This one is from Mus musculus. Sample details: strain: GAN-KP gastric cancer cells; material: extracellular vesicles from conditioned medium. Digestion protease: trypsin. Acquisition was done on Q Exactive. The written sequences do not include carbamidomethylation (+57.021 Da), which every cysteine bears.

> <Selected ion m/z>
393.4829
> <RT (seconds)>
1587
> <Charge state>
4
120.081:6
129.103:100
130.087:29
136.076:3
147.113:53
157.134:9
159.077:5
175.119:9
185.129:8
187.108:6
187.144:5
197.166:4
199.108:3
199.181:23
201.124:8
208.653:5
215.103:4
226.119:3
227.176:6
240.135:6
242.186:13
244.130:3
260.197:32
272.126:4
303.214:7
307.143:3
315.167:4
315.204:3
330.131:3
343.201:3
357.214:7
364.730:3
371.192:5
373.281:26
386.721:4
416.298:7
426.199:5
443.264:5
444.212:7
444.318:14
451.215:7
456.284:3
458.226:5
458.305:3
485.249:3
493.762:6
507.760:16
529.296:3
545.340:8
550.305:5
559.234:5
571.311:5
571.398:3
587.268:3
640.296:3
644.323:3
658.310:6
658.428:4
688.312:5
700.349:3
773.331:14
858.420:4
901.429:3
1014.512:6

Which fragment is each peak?
147.113 (y1+) | 260.197 (y2+) | 373.281 (y3+) | 187.144 (y3++) | 444.318 (y4+) | 242.186 (b2+) | 357.214 (b3+) | 456.284 (b4+) | 571.311 (b5+) | 700.349 (b6+) | 1014.512 (b9+) | 507.760 (b9++) | 129.103 (y1-H2O+) | 130.087 (y1-NH3+) | 315.167 (internal KAD) | 330.131 (internal DVD) | 343.201 (internal KDV) | 371.192 (internal ADIA) | 444.212 (internal DEKA) | 458.226 (internal KDVD)

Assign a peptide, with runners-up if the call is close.
IKDVDEKADIALIK (confidence 99%)

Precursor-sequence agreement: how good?
The computed m/z is 393.4817; the error is therefore +3.0 ppm.

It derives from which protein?
Serine protease HTRA1 (Htra1, Q9R118), residues 242 to 255.

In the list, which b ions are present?
b2, b3, b4, b5, b6 and b9.

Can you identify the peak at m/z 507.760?
m/z 507.760 is assigned as b9++, that is, the first 9 residues (IKDVDEKAD), charge 2+.